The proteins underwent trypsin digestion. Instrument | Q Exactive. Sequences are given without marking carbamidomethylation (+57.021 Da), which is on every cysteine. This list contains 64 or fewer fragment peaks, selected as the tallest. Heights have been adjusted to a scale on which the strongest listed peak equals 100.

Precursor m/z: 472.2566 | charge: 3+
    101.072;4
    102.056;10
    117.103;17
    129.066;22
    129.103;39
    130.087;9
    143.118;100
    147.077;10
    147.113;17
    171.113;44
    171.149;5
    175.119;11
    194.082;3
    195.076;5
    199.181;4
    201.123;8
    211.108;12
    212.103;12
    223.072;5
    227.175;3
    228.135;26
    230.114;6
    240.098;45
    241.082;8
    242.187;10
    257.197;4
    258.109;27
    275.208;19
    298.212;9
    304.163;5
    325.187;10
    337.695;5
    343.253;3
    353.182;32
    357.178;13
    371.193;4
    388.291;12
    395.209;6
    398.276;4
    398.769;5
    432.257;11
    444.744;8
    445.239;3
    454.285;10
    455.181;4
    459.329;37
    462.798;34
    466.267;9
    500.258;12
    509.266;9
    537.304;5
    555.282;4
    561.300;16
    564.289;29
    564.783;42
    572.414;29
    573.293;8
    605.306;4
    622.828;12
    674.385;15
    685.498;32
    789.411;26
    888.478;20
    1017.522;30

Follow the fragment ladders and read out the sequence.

Charge 3+ and m/z 472.2566 put the neutral mass of the precursor at 1413.748 Da.

y series, read from the C-terminus, starting from water plus a proton (19.018):
y1 175.119: +156.101 = R
y2 304.163: +129.044 = E
y3 432.257: +128.094 = K
y4 561.300: +129.043 = E
y5 674.385: +113.085 = L/I
y6 789.411: +115.026 = D
y7 888.478: +99.067 = V
y8 1017.522: +129.044 = E
Subtracting the last y ion from MH+: 397.23 = an open gap

Result: {397.23}EVDLEKER, incomplete where a mass is shown. Each L may be isoleucine.

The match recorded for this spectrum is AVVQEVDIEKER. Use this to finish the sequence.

The gap of 397.23 is AVVQ, calculated 397.233.
The whole peptide comes to 1413.746 Da, against 1413.748 measured.

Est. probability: 0.99
Peak annotations: 143.118 is a2; 171.113 is b2; 564.783 is y9-NH3^2+; 1017.522 is y8; 564.289 is y9-H2O^2+; 228.135 is internal VQ; 789.411 is y6; 888.478 is y7; 561.300 is y4; 674.385 is y5; 357.178 is internal VQE; 622.828 is y10^2+; 500.258 is y8-H2O^2+; 175.119 is y1; 432.257 is y3; 102.056 is imm E; 242.187 is a3; 509.266 is y8^2+; 573.293 is y9^2+; 444.744 is y7^2+; 395.209 is y6^2+; 337.695 is y5^2+; 304.163 is y2; 101.072 is imm Q
Apparently also in the isolation window: EQLLALKK (2+, m/z 471.80): 147.113 is y1; 258.109 is b2; 275.208 is y2; 371.193 is b3; 388.291 is y3; 459.329 is y4; 572.414 is y5; 685.498 is y6